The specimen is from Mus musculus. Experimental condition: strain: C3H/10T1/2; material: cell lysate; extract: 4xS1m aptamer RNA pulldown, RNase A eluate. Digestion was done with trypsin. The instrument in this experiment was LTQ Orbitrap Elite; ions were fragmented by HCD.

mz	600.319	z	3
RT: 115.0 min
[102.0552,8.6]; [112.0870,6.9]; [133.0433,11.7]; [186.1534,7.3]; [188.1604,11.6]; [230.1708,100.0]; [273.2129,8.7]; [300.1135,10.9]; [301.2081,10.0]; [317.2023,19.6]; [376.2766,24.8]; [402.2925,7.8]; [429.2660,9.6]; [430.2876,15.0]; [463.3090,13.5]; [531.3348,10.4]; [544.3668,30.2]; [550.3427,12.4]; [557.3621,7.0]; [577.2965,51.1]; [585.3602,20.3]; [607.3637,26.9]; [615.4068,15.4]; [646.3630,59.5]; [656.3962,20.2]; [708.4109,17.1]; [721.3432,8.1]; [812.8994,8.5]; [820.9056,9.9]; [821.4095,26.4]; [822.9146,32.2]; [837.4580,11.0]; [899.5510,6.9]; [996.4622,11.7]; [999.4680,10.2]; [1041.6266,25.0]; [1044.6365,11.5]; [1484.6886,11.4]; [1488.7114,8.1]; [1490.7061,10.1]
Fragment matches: 376.28 [y1]; 463.31 [y2]; 550.34 [y3]; 607.36 [y4]; 708.41 [y5]; 837.46 [y6]; 577.30 [y8^2]; 317.20 [b1]; 430.29 [b2]; 531.33 [b3]; 646.36 [b4]; 402.29 [a2]; 102.06 [immonium E]; 112.09 [immonium R-NH3]; 133.04 [immonium C(cam)]; 230.17 [cleaved tag]
Ranking:
1. [TMT6plex]-SITDC[Carbamidomethyl]RETGSSK[TMT6plex] (confidence 0.99)
Calculated monoisotopic mass: 1797.9297 Da | Protein match: Ribonuclease pancreatic (RNASE1, P61823) | Position in protein: 106-117